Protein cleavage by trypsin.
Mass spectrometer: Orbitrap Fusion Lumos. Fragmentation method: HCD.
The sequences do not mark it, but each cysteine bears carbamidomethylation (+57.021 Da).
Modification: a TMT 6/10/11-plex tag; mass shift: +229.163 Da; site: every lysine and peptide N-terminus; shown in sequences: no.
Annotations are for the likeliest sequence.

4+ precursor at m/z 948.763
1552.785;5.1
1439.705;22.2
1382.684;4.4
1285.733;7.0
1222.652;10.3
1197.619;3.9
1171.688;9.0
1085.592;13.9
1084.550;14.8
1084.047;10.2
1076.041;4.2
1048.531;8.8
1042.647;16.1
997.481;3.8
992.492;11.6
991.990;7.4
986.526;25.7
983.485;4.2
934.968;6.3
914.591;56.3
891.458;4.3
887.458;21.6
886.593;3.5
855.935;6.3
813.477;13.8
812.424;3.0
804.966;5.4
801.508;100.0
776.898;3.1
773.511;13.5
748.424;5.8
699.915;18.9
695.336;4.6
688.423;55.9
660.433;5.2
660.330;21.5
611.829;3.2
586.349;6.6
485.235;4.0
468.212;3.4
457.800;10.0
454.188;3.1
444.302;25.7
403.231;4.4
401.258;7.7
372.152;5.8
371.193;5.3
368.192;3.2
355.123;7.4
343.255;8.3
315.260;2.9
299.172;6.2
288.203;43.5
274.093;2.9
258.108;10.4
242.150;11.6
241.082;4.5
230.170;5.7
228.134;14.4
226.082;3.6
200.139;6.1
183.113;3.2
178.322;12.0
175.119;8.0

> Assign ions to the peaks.
m/z 175.119: y1 +R
m/z 288.203: y2 +L
m/z 403.231: y3 +D
m/z 660.330: y6 +GAE
m/z 887.458: y8 +NI
m/z 986.526: y9 +V
m/z 1085.592: y10 +V
m/z 1222.652: y11 +H
m/z 611.829: y11^2
m/z 1382.684: y12 +C
m/z 1439.705: y13 +G
m/z 1552.785: y14 +I
m/z 776.898: y14^2
m/z 812.424: y15^2 +A
m/z 855.935: y16^2 +S
m/z 891.458: y17^2 +A
m/z 934.968: y18^2 +S
m/z 991.990: y19^2 +N
m/z 1048.531: y20^2 +L
m/z 1084.047: y21^2 +A
m/z 1197.619: y23^2 +NL
m/z 343.255: b1 +L
m/z 444.302: b2 +T
m/z 688.423: b4 +PF
m/z 801.508: b5 +I
m/z 914.591: b6 +I
m/z 1042.647: b7 +Q
m/z 1171.688: b8 +E
m/z 1285.733: b9 +N
m/z 983.485: y19-17^2
m/z 315.260: a1
m/z 773.511: a5
m/z 886.593: a6
m/z 200.139: int(NL-28)
m/z 228.134: int(NL)
m/z 242.150: int(IQ)
m/z 258.108: int(QE)
m/z 299.172: int(NLA)
m/z 371.193: int(IQE)
m/z 372.152: int(QEN)
m/z 454.188: int(GCHV)
m/z 485.235: int(IQEN)
m/z 230.170: whole tag
m/z 992.492: y19^2 M+1
m/z 1084.550: y21^2 M+1

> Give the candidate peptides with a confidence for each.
{"LTPFIIQENLNLALNSASAIGCHVVNIGAEDLR": "99%"}

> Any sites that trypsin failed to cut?
None were missed.

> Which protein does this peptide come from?
Plastin-3 (PLS3, P13797), residues 188 to 220.